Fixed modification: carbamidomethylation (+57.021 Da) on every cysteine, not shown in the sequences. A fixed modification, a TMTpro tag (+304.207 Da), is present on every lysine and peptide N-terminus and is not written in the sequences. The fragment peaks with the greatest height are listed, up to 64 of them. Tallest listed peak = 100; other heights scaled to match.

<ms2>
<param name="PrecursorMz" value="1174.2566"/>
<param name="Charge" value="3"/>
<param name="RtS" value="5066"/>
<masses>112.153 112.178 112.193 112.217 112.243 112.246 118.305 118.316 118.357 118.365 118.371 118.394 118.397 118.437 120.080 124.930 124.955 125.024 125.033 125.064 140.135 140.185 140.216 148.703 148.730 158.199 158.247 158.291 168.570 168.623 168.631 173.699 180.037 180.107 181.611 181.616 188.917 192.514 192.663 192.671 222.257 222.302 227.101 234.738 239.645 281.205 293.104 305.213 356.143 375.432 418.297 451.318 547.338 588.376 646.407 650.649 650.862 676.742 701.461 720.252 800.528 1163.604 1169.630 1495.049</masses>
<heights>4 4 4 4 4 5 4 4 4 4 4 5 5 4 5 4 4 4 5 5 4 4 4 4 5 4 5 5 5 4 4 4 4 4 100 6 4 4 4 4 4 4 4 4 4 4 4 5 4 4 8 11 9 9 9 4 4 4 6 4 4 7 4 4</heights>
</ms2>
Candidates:
- IEVSTEEAPEEENDFFNSFTTVLHK [high, 90%]
Elemental formula: C145[13C]14H240N32[15N]4O53; Mass error: -1.8 ppm; Matched intensity: 19%; Bond coverage: 8 of 24; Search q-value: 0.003; Protein's organism: Homo sapiens; Order not fixed by the main ion series: S4-A8, P9-T21
What each peak is: 451.318 = y1 | 646.407 = b3 | 547.338 = b2 | 588.376 = y2 | 418.297 = b1 | 1163.604 = b8 | 701.461 = y3 | 120.080 = immonium F | 305.213 = tag ion | 800.528 = y4

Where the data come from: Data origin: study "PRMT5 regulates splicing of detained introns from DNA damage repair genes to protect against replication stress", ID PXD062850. The specimen is from Homo sapiens. The sample: material: Merkel cell carcinoma cells. Digested with trypsin. Fragmentation: HCD; instrument: Orbitrap Eclipse.